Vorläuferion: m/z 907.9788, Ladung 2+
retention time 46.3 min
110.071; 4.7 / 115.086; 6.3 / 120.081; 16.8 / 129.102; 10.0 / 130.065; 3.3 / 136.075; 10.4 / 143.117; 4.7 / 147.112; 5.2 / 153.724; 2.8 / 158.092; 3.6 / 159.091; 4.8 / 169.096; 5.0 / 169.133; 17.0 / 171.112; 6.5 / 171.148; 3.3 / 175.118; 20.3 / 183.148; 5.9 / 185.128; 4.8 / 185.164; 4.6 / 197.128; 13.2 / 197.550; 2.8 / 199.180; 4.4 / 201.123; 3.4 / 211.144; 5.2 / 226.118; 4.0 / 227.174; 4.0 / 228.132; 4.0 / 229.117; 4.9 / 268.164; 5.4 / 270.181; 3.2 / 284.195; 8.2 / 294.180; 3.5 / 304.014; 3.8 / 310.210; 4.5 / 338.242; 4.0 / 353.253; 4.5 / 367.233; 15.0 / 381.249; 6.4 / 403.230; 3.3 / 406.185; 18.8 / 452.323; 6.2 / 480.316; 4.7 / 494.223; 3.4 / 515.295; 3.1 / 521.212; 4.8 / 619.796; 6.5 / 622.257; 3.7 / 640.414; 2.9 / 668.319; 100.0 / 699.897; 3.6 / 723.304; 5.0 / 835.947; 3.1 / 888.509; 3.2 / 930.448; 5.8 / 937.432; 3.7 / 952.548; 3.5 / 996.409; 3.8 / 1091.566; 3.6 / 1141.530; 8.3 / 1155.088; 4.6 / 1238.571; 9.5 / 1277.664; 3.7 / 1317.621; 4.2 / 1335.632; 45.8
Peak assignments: 175.118 y(1) | 406.185 y(3) | 521.212 y(4) | 622.257 y(5) | 723.304 y(6) | 937.432 y(8) | 1141.530 y(10) | 1238.571 y(11) | 619.796 y(11)^2+ | 1335.632 y(12) | 668.319 y(12)^2+ | 171.112 b(2) | 284.195 b(3) | 381.249 b(4) | 480.316 b(5) | 158.092 y(1)-17 | 1317.621 y(12)-18 | 143.117 a(2) | 353.253 a(4) | 452.323 a(5) | 169.133 int(PV-28) | 183.148 int(LP-28) | 197.128 int(PV) | 211.144 int(LP) | 268.164 int(GLP) | 294.180 int(PVP) | 310.210 int(LPV) | 367.233 int(GLPV) | 120.081 immonium F
Best hit: LGLPVPPGFTITTDAC(cam)R
How sure: 0.99
PTMs: carbamidomethylation on C16; Mass error: +1.9 ppm; Share of listed intensity explained: 71%; Backbone bonds with an ion: 12 of 16; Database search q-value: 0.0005; Observed mass: 1813.943 Da

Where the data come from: Sample conditions: organism: Homo sapiens; material: ancient dental calculus; protein fraction: insoluble (GuHCl). Proteolysis: trypsin.